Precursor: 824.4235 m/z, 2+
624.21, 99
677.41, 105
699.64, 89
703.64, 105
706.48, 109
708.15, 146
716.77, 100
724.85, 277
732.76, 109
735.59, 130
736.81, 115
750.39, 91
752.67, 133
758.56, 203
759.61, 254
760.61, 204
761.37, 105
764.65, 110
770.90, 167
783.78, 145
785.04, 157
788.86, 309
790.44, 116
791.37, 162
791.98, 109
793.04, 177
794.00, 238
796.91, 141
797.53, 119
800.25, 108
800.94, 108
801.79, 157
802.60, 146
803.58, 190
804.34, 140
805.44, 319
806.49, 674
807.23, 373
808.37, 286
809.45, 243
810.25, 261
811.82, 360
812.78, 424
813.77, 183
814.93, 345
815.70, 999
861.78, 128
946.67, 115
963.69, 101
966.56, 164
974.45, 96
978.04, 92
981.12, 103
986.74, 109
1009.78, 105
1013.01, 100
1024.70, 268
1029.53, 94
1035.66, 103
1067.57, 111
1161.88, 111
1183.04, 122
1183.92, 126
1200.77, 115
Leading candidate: AQATDHYAQLTITSK (confidence 98%)
Error: +3.7 ppm | Explained intensity: 15% | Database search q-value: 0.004 | Protein's organism: Selaginella moellendorffii | Precursor neutral mass: 1646.832 Da | Residues whose order the peaks leave open: Q2-H6, Y7-A8, Q9-K15
Ions assigned:
624.21	b6
788.86	y14++
790.44	y7
815.70	precursor-H2O++
1024.70	y9

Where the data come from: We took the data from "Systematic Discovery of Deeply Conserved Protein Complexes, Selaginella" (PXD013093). The sample derives from Selaginella moellendorffii. Native extract in Tris/NaCl/NP40 buffer; SEC or triple-column ion exchange (PolyWax, PolyWax, PolyCAT) HPLC fractionation; SP3 or ultrafiltration buffer exchange, reduction/alkylation, trypsin digest, C18 desalting; 75 min data-dependent LC-MS/MS on Orbitrap Fusion/Lumos. Experimental condition: run type: fraction series; material: green tissue; extract: native protein extract, size exclusion chromatography; fraction: SEC fraction 20. Proteolysis: trypsin. MS/MS acquired on Orbitrap Fusion Lumos. Fragment masses are of low resolution, good to about 0.5 m/z.